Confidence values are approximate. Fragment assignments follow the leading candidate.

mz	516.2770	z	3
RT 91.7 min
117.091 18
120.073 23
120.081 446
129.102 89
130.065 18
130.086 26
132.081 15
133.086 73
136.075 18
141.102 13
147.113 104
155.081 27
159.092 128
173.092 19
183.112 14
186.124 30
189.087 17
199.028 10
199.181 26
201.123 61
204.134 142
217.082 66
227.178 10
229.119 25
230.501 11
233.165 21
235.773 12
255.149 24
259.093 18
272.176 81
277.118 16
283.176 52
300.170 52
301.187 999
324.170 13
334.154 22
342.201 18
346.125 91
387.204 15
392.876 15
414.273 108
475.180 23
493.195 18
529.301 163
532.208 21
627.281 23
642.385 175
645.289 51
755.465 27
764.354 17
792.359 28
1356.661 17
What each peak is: none made
Peptide: unassigned
Neutral mass: 1545.809 Da

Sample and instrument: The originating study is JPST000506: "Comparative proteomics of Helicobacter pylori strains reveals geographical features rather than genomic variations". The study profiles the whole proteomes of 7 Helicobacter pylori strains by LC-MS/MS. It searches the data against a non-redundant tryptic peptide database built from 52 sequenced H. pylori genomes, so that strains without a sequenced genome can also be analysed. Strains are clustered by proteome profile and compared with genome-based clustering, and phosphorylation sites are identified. Sample conditions: organism: Helicobacter pylori. The protease used was trypsin.